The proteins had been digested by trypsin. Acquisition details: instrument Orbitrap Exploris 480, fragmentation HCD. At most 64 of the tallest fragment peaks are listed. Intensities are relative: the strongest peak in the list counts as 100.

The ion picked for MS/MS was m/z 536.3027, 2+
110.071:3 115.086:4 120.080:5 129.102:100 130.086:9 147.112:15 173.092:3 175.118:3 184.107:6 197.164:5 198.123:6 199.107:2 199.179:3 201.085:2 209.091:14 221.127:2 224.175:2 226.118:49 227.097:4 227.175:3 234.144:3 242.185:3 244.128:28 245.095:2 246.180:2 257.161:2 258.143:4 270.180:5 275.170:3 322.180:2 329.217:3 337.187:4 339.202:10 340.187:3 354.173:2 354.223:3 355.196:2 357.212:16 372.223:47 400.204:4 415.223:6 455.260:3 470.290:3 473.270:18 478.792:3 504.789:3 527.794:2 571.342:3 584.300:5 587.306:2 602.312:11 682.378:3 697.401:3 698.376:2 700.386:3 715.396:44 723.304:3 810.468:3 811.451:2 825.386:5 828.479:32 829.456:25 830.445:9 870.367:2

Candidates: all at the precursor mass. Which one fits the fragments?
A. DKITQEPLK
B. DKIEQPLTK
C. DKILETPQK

C - DKILETPQK. Ion matches (b and y): 6 for A, 6 for B and 11 for C.

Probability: 0.99
Interpreted peaks:
129.10 y1-H2O
226.12 b2-H2O
372.22 y3
715.40 y6
828.48 y7
244.13 b2
473.27 y4
357.21 b3
147.11 y1
602.31 y5
339.20 b3-H2O
130.09 y1-NH3
584.30 y5-H2O
258.14 y2-NH3
329.22 a3
455.26 y4-H2O
275.17 y2
227.18 IL internal
700.39 b6
810.47 y7-H2O
682.38 b6-H2O
340.19 b3-NH3
478.79 y8 2+
199.18 IL-CO internal
242.19 KI internal
199.11 TP internal
355.20 y3-NH3
811.45 y7-NH3
698.38 y6-NH3
527.79 precursor-NH3 2+
257.16 y2-H2O